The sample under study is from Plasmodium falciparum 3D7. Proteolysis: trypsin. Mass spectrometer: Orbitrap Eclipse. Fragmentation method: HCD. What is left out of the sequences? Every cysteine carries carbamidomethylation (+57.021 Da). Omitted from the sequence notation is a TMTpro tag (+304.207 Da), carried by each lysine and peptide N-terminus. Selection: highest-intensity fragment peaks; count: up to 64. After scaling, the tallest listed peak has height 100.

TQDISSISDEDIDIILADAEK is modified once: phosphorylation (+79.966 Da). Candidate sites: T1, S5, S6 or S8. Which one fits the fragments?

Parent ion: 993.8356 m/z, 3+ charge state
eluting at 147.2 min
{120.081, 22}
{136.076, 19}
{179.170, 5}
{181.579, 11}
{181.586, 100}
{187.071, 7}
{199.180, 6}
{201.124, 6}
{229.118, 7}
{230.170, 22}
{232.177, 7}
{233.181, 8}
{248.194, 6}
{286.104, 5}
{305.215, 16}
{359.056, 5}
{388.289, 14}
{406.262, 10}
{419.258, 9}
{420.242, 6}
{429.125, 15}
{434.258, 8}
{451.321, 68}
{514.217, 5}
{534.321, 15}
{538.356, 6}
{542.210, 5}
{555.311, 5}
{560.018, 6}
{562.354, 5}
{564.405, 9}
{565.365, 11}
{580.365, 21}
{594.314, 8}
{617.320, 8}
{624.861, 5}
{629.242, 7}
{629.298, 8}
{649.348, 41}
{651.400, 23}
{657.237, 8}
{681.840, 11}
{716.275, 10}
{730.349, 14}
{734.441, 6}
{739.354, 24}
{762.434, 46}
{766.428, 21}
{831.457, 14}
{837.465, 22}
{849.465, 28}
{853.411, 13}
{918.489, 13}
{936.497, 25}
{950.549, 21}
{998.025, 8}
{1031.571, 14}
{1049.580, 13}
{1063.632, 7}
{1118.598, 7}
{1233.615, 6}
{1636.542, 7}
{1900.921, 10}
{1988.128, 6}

The modification is placed on S8, which gives TQDISSIS(ph)DEDIDIILADAEK. Placement on S8 fits b6 at 936.497 and b7 at 1049.580; placement on S6 does not. For b5 at 849.465, b6 at 936.497 and b7 at 1049.580, S8 gives a match and placement on S5 gives none. S8 accounts for b3 at 649.348, b4 at 762.434 and b5 at 849.465, which T1 cannot do.

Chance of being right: 99%
Peak labels:
y1 451.321
b4 762.434
b3 649.348
b5 849.465
b6 936.497
y3 651.400
y5 837.465
y4 766.428
y6 950.549
y2 580.365
cleaved tag 305.215
b2 534.321
b5-H2O 831.457
b7-H2O 1031.571
b7 1049.580
b6-H2O 918.489
b1 406.262
int. DI 229.118
b8-H3PO4 1118.598
y7 1063.632
int. AD 187.071
int. IS 201.124
a4 734.441
y2-H2O 562.354